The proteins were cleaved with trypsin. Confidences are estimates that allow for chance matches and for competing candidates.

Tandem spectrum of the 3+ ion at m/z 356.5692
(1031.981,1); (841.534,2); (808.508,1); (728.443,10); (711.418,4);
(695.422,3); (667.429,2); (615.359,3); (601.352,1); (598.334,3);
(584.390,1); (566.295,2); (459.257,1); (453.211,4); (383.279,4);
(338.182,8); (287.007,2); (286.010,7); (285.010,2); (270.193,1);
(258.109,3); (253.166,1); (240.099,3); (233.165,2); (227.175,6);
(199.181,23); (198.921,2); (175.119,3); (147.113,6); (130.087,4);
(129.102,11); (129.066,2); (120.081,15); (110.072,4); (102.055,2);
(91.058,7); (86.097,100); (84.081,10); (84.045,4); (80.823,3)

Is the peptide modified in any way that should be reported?
No modification to report.

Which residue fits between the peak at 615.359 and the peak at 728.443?
Measured gap 113.084 versus residue mass 113.084: a match to leucine or isoleucine (L/I).

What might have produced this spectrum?
#1 LLLLRPSQK (prob. 99%)

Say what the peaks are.
84.05 [immonium Q-NH3]; 84.08 [immonium K-NH3]; 86.10 [immonium L/I]; 129.10 [y1-H2O]; 130.09 [y1-NH3]; 147.11 [y1]; 199.18 [a2]; 227.18 [b2]; 270.19 [int. LR]; 383.28 [int. LLR]; 459.26 [y4]; 598.33 [y5-NH3]; 615.36 [y5]; 711.42 [y6-NH3]; 728.44 [y6]; 841.53 [y7]

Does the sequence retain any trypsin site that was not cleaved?
None present.

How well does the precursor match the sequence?
With a calculated m/z of 356.5694, the error comes to -0.5 ppm.

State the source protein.
N-terminal acetlytransferase-related (G4VJK0), residues 144 to 152.